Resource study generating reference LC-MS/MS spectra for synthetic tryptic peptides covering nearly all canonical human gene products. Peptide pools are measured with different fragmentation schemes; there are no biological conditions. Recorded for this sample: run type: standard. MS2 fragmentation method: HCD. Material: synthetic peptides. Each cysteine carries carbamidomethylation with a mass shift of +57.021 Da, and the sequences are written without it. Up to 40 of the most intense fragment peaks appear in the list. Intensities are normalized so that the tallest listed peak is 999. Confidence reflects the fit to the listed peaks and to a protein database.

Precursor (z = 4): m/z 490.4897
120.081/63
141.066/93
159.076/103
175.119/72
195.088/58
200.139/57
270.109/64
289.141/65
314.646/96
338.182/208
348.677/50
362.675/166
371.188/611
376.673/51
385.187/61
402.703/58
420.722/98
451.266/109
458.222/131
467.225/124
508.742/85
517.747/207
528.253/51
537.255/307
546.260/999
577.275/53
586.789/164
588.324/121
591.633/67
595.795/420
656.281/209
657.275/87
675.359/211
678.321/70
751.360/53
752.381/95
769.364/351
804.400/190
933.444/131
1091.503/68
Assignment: GEGHQFLVGTEESHIYR
Match probability: 99%
Modifications: none
Precursor mass error: +0.7 ppm
Cleavages seen: 12 of 16
Order not shown by the fragments: G1-E2, G3-F6
Fragment assignments: y9^2 (546.260) | y10^2 (595.795) | b7 (769.364) | y9-H2O^2 (537.255) | y5 (675.359) | b6 (656.281) | y2 (338.182) | y8^2 (517.747) | y6 (804.400) | y10-H2O^2 (586.789) | y7-H2O^2 (458.222) | y7 (933.444) | y7^2 (467.225) | y4 (588.324) | y3 (451.266) | a2 (159.076) | y8-H2O^2 (508.742) | y1 (175.119) | y9 (1091.503) | y15^3 (591.633) | imm F (120.081) | b7^2 (385.187) | y6^2 (402.703) | internal-GH (195.088) | b7-H2O (751.360) | b7-NH3^2 (376.673)